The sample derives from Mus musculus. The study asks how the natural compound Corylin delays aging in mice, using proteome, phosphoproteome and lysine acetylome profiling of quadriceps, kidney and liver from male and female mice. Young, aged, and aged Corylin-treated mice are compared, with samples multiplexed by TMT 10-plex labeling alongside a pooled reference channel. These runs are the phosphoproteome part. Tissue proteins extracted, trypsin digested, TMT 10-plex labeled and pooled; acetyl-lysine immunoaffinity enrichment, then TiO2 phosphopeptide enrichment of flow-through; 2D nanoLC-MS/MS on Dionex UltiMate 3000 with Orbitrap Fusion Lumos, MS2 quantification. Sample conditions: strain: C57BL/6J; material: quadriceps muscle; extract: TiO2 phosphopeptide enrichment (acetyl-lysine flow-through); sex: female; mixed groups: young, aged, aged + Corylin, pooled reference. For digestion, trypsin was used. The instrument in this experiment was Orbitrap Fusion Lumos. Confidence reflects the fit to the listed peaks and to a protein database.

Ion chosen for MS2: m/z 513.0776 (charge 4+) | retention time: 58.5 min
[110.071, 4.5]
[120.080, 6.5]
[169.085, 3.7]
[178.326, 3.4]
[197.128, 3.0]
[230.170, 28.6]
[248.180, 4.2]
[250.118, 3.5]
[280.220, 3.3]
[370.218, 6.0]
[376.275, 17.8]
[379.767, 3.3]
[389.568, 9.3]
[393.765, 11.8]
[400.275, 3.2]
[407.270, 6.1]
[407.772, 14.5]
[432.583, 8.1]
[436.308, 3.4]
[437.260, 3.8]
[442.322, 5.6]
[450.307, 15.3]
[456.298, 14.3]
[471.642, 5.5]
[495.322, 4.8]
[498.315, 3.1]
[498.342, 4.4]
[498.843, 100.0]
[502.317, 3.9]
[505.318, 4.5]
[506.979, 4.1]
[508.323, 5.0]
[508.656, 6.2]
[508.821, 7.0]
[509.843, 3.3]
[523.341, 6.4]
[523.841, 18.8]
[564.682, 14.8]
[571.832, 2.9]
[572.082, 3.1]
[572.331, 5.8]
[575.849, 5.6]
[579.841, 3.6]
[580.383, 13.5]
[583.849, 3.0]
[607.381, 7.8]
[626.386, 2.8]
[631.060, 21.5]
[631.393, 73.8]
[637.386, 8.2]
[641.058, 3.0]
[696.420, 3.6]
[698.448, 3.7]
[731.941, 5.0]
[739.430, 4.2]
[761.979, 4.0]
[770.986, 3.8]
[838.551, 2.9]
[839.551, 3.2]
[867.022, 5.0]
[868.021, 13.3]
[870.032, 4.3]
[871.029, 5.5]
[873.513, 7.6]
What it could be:
1) (+229.16)-K(+229.16)AQLFLPRNFK(+229.16) | high
Modifications: a TMT 6/10/11-plex tag on the N-terminus, a TMT 6/10/11-plex tag on K1 and a TMT 6/10/11-plex tag on K11 | Intensity explained: 29% | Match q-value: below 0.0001 | Protein: Ecto-ADP-ribosyltransferase 3 (Art3, Q8R2G4) | Protein positions: 81-91 | Measured neutral mass: 2048.281 Da | Residues whose order the peaks leave open: P7-R8
Fragment matches: [(376.275, "y1+"), (523.341, "y2+"), (637.386, "y3+"), (502.317, "y6++"), (575.849, "y7++"), (696.420, "y9++"), (731.941, "y10++"), (393.765, "b3++"), (450.307, "b4++"), (523.841, "b5++"), (580.383, "b6++"), (471.642, "b8+++"), (873.513, "y5-NH3+"), (437.260, "y5-NH3++"), (698.448, "b8-NH3++"), (508.821, "prec-NH3++++"), (120.080, "immonium F"), (230.170, "cleaved tag")]